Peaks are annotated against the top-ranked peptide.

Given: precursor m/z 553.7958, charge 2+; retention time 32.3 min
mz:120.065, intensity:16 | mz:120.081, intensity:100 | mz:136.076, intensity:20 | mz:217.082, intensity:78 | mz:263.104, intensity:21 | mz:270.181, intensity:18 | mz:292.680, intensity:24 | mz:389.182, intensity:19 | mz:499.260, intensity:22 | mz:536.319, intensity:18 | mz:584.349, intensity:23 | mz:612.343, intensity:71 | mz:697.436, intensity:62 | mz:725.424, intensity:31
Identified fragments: 120.065 y1 +T | 499.260 b4 | 612.343 b5 +I | 725.424 b6 +I | 217.082 y2-H2O | 584.349 a5 | 697.436 a6 | 263.104 internal FD | 120.081 imm. F
What it could be:
#1 VDRQIIFDT, 99%
Chemical formula: C49H79N13O16 | Calculated mass: 1105.5768 Da | Precursor error: +0.2 ppm | Explained intensity: 81% | Protein: Multicopper oxidase abr1 (abr1, Q4WZB4) | Residues: 344-352 | Precursor neutral mass: 1105.577 Da | Termini: one end was not made by the enzyme

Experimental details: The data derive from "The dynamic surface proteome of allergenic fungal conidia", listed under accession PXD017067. Digestion of the proteins employed trypsin. The data come from Q Exactive.